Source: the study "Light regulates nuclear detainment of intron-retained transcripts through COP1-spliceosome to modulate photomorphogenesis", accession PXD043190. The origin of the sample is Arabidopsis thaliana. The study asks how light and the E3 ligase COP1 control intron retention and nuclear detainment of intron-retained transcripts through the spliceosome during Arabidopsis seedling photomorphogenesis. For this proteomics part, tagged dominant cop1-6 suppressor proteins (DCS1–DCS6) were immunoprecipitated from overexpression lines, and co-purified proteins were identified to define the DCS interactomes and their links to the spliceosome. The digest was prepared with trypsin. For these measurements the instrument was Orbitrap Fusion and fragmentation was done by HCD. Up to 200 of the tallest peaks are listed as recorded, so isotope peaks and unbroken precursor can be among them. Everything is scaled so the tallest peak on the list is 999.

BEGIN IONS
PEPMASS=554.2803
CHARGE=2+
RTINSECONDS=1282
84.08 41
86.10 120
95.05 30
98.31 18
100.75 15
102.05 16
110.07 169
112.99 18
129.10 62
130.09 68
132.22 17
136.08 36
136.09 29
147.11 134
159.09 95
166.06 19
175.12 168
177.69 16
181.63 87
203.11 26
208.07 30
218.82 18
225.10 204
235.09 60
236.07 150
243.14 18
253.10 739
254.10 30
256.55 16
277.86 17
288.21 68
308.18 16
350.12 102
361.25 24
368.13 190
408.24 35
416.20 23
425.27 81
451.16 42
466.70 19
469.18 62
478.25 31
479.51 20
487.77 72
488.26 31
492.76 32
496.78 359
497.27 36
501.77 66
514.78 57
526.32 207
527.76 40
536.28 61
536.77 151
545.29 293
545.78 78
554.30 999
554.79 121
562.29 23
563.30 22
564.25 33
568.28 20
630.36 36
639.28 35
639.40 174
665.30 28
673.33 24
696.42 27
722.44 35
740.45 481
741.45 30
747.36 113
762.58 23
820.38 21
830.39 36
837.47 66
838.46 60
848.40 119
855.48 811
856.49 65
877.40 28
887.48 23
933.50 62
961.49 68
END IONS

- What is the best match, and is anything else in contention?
  DHDTLTHLR, probability 0.99

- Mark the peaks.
  - imm L/I, 86.10
- imm H, 110.07
- y1, 175.12
- a2, 225.10
- b2-H2O, 235.09
- b2, 253.10
- b2 M+1, 254.10
- y2, 288.21
- b3-H2O, 350.12
- b3, 368.13
- y3-NH3, 408.24
- y3, 425.27
- b4-H2O, 451.16
- b4, 469.18
- y8-H2O^2, 487.77
- y8-NH3^2, 488.26
- y8^2, 496.78
- y8^2 M+1, 497.27
- y4, 526.32
- parent-H2O^2, 545.29
- b5-H2O, 564.25
- y5, 639.40
- b6-H2O, 665.30
- y6-H2O, 722.44
- y6, 740.45
- y6 M+1, 741.45
- y7-H2O, 837.47
- y7-NH3, 838.46
- y7, 855.48
- y7 M+1, 856.49

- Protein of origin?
  Thylakoid lumenal 19 kDa protein, chloroplastic (At3g63540, P82658), residues 212 to 220; the same sequence is also encoded elsewhere (other genes: 1).